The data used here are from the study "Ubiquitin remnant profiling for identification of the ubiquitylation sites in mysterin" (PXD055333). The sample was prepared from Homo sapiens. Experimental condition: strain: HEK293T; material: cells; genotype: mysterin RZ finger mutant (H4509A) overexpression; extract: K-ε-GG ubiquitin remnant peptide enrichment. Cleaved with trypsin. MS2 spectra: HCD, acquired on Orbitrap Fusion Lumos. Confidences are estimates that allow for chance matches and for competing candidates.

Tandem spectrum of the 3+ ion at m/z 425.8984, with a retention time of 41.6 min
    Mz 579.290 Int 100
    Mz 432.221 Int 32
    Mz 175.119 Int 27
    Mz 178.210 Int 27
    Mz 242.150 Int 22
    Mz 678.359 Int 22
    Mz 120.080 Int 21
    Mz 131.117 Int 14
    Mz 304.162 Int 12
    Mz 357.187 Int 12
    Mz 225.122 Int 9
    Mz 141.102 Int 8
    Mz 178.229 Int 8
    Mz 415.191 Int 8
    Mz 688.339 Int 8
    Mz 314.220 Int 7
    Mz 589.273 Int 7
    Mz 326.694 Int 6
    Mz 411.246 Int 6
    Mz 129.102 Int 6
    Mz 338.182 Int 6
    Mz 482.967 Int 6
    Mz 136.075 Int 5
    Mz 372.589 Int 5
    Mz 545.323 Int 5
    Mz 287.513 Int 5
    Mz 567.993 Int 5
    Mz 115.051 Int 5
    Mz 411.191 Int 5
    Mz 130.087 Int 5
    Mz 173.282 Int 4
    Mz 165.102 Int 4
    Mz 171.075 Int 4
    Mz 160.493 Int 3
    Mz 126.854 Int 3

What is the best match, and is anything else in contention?
- LQNK(+114.04)VFQER	99%

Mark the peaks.
y1	175.12
y2	304.16
y3	432.22
y4	579.29
y5	678.36
b2	242.15
y3-NH3	415.19
b2-NH3	225.12
b3-H2O	338.18
int(NK(+114.04))	357.19
F immonium	120.08

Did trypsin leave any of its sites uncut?
None were missed.

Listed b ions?
b2.

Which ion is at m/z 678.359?
That peak, m/z 678.359, is y5: the last 5 residues (VFQER), charge 1+.